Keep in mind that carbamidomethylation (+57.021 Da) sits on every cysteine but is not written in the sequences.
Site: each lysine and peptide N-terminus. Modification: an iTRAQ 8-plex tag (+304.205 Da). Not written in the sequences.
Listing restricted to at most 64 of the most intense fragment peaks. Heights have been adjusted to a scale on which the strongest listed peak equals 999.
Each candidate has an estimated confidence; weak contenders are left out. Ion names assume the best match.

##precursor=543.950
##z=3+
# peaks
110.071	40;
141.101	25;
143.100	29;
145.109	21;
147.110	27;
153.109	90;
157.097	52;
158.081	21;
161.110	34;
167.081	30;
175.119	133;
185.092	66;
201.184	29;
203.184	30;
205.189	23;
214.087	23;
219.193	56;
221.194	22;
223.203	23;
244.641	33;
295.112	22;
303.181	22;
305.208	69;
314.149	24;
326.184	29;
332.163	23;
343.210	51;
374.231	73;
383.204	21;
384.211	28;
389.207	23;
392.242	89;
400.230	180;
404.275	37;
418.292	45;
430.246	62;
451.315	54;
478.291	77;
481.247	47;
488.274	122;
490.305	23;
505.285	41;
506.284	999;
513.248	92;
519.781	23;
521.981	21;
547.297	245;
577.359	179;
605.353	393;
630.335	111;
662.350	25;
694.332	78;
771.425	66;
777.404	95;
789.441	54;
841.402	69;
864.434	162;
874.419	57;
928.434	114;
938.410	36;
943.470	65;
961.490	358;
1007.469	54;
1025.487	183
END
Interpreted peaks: 506.284 -> b2, 605.353 -> b3, 961.490 -> y9-CH4SO, 547.297 -> y5, 1025.487 -> y9, 400.230 -> y4, 577.359 -> a3, 864.434 -> y8-CH4SO, 175.119 -> y1, 488.274 -> b2-H2O, 928.434 -> y8, 630.335 -> y6-CH4SO, 777.404 -> y7-CH4SO, 513.248 -> y9++, 392.242 -> b1, 694.332 -> y6, 478.291 -> a2, 841.402 -> y7, 185.092 -> PS internal, 771.425 -> b5-H2O, 1007.469 -> y9-H2O, 789.441 -> b5, 157.097 -> PS-CO internal, 343.210 -> y3, 481.247 -> y9-CH4SO++, 167.081 -> PS-H2O internal, 326.184 -> y3-NH3, 314.149 -> PSF-H2O internal, 332.163 -> PSF internal, 295.112 -> FM[+15.9949] internal, 383.204 -> y4-NH3
Leading candidate: SNVPSFM[+15.9949]FGPAR
How sure: almost certain, 99%
Next best: none found
PTMs: oxidation on M7
From protein: Digalactosyldiacylglycerol synthase (PHATRDRAFT_43116, B7FQP0)
Protein positions: 543-554
Observed mass: 1628.828 Da

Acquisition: Sample origin: Phaeodactylum tricornutum. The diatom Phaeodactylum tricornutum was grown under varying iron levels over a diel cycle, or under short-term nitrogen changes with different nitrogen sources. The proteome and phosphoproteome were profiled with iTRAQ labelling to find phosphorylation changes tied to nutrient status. Conditions of this sample: material: cells. The enzyme used for digestion was trypsin. Source instrument: LTQ Orbitrap Velos.